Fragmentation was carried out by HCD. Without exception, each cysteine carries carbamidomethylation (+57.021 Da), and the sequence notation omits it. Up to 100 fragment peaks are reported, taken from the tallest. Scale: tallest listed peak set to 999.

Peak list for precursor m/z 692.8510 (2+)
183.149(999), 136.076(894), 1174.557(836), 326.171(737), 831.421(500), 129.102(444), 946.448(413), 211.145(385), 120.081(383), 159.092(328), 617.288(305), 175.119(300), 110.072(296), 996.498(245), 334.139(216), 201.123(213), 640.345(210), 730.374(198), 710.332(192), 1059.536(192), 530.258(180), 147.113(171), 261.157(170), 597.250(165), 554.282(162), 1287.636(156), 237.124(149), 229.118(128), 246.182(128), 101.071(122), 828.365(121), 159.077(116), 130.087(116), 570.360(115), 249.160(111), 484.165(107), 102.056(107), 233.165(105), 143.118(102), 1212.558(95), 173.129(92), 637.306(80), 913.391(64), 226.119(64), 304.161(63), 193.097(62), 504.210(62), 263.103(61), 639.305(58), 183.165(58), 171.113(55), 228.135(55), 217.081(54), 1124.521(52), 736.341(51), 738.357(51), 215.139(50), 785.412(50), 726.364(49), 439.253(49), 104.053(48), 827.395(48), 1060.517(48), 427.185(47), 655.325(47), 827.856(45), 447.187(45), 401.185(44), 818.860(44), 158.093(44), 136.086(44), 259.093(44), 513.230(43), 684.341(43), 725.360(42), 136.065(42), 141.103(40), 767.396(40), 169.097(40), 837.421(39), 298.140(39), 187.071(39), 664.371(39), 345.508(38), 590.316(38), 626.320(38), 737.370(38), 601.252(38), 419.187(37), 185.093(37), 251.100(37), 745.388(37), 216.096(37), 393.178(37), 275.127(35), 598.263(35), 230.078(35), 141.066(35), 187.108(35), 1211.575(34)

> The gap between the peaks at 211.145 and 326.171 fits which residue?
The spacing comes out at 115.026. That corresponds to aspartate (D), residue mass 115.027.

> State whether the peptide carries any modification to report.
No.

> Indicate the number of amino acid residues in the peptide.
12 residues in total.

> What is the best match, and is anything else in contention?
PIDLDTLSPEER
How sure: near certain

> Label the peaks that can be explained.
102.056 is imm. E, 158.093 is y1-NH3, 173.129 is internal LS-CO, 175.119 is y1, 183.149 is a2, 185.093 is internal SP, 201.123 is internal LS, 211.145 is b2, 215.139 is internal TL, 217.081 is internal DT, 229.118 is internal ID, 259.093 is internal EE, 304.161 is y2, 326.171 is b3, 439.253 is b4, 513.230 is y4-NH3, 530.258 is y4, 554.282 is b5, 617.288 is y5, 655.325 is b6, 684.341 is parent-NH3²⁺, 730.374 is y6, 831.421 is y7, 946.448 is y8, 1059.536 is y9, 1174.557 is y10, 1287.636 is y11

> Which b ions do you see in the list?
b2, b3, b4, b5 and b6.

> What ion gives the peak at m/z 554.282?
Peak m/z 554.282 -> b5: the first 5 residues (PIDLD), charge 1+.